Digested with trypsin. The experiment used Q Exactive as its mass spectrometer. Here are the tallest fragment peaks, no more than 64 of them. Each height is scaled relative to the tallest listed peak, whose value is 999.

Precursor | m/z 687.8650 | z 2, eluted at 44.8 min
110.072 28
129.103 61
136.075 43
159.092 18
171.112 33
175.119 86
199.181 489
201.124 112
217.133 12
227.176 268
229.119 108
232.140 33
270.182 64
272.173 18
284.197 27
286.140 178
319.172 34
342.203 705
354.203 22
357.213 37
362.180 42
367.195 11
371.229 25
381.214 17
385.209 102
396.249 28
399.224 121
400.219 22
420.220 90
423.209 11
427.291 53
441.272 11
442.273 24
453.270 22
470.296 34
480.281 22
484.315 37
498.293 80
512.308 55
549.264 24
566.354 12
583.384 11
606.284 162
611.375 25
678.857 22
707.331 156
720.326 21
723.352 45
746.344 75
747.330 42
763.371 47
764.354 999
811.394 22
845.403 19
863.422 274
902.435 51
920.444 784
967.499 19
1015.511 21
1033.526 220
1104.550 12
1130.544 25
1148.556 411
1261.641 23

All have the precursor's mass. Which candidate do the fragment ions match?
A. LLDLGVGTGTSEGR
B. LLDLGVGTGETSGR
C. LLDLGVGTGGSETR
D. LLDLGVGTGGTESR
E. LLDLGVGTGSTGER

LLDLGVGTGETSGR, option B. A count of matched b and y ions gives 15 for A, 17 for B, 14 for C, 14 for D and 14 for E.

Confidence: secure
Assignments: 175.119 -> y1, 232.140 -> y2, 319.172 -> y3, 420.220 -> y4, 549.264 -> y5, 606.284 -> y6, 707.331 -> y7, 764.354 -> y8, 863.422 -> y9, 920.444 -> y10, 1033.526 -> y11, 1148.556 -> y12, 1261.641 -> y13, 227.176 -> b2, 342.203 -> b3, 512.308 -> b5, 611.375 -> b6, 746.344 -> y8-H2O, 747.330 -> y8-NH3, 423.209 -> y9-H2O++, 902.435 -> y10-H2O, 1015.511 -> y11-H2O, 1130.544 -> y12-H2O, 199.181 -> a2, 484.315 -> a5, 583.384 -> a6, 678.857 -> parent-H2O++, 171.112 -> internal LG, 201.124 -> internal LD-CO, 229.119 -> internal LD, 270.182 -> internal LGV, 286.140 -> internal DLG, 385.209 -> internal DLGV, 399.224 -> internal LDLG